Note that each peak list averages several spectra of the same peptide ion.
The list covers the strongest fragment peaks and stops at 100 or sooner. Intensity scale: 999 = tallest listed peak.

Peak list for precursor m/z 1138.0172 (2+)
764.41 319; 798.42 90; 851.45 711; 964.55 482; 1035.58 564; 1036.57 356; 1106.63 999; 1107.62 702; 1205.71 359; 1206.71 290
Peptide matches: {"SS(+79.97)SAIGGSDDLVAALSGMNLSSR": 0.25, "SSS(+79.97)AIGGSDDLVAALSGMNLSSR": 0.25, "SSSAIGGS(+79.97)DDLVAALSGMNLSSR": 0.20, "S(+79.97)SSAIGGSDDLVAALSGMNLSSR": 0.20}
Matched peaks (top candidate): 764.41 [y7] | 851.45 [y8] | 964.55 [y9] | 1035.58 [y10] | 1036.57 [y10 isotope] | 1106.63 [y11] | 1107.62 [y11 isotope] | 1205.71 [y12] | 1206.71 [y12 isotope]

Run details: Sample: Zea mays. Fragmentation: HCD. MS2 resolution: low (0.5 m/z tolerance).